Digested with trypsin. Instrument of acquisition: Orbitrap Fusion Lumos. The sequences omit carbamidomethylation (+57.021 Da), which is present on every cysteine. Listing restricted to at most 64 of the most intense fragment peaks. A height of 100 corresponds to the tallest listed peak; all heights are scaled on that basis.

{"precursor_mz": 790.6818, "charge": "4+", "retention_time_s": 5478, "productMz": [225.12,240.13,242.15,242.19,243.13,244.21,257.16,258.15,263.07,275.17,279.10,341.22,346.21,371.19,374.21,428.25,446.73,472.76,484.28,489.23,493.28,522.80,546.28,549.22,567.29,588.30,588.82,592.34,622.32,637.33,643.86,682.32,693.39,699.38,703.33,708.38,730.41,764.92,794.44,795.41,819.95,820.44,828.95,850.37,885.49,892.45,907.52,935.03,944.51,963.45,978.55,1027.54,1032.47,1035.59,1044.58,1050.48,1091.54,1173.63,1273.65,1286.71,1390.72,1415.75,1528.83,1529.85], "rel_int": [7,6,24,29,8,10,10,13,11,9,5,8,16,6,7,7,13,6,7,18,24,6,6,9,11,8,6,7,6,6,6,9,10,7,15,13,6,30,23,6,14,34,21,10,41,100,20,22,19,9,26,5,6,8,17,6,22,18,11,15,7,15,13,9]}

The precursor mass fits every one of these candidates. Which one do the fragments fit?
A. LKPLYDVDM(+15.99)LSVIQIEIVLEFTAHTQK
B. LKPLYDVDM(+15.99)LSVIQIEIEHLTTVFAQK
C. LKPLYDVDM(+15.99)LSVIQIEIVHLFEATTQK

It is B, LKPLYDVDM(+15.99)LSVIQIEIEHLTTVFAQK.

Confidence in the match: 99%
Peaks accounted for:
275.17: y2+
346.21: y3+
493.28: y4+
592.34: y5+
693.39: y6+
794.44: y7+
907.52: y8+
1044.58: y9+
522.80: y9++
1173.63: y10+
1286.71: y11+
643.86: y11++
1415.75: y12+
708.38: y12++
1528.83: y13+
764.92: y13++
828.95: y14++
885.49: y15++
935.03: y16++
978.55: y17++
242.19: b2+
730.41: b6+
944.51: b8+
472.76: b8++
1091.54: b9+
546.28: b9++
1390.72: b12+
257.16: y2-H2O+
258.15: y2-NH3+
699.38: y12-H2O++
819.95: y14-H2O++
820.44: y14-NH3++
1027.54: b9-CH4SO+
1273.65: b11-H2O+
637.33: b11-H2O++
225.12: IE-H2O internal
242.15: IQ internal
243.13: IE internal
263.07: DM(+15.99) internal
279.10: YD internal
341.22: VIQ internal
371.19: QIE internal
374.21: PLY internal
428.25: SVIQ internal
484.28: IQIE internal
489.23: PLYD internal
588.30: PLYDV internal
703.33: PLYDVD internal